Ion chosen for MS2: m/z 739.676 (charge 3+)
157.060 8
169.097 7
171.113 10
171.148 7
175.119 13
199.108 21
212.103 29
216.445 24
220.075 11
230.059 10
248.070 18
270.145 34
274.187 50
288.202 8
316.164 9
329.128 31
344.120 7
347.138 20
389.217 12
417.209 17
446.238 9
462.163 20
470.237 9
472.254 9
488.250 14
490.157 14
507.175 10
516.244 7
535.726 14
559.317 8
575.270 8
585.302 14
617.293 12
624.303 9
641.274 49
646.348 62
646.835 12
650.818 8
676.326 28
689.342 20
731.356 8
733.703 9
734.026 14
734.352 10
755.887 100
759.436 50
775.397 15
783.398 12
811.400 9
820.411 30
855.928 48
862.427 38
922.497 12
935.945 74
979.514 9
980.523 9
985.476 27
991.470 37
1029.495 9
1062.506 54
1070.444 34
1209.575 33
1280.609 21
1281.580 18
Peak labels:
y_1 +R 175.119
y_2 +V 274.187
y_8^2 472.254
y_10^2 +PE 585.302
y_11^2 +M 650.818
y_13^2 +PI 755.887
y_14^2 +E 820.411
y_15^2 +A 855.928
y_16^2 +C[+57.0215] 935.945
y_17^2 +V 985.476
b_2 +C[+57.0215]S 248.070
b_3 +V 347.138
b_4 +C[+57.0215] 507.175
y_14-H2O^2 811.400
b_2-H2O 230.059
b_3-H2O 329.128
a_2 220.075
internal REET 516.244
Top hit: C[+57.0215]SVC[+57.0215]AEPIMPEPGREETVR
P(correct): 99%
Lower-ranked matches: none close
Formula: C90H149N27O32S3
Matched intensity: 36%
Protein: Zyxin (ZYX, F6PUM3)
Protein's organism: Bos taurus
Observed mass: 2216.006 Da
Likely co-fragmented peptide: TPAFAESVTEGDVR [z=2] - b_2 199.108, b_3 270.145, y_3 389.217, y_4 446.238, b_5 488.250, b_6 617.293, y_6 676.326, y_7 775.397, y_8 862.427, y_9 991.470, y_10 1062.506, y_11 1209.575, y_12 1280.609

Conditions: organism=Bos taurus. The sample: material: testes parenchyma. The proteins were cleaved with trypsin. Fragment spectra were generated by HCD and measured on Q Exactive.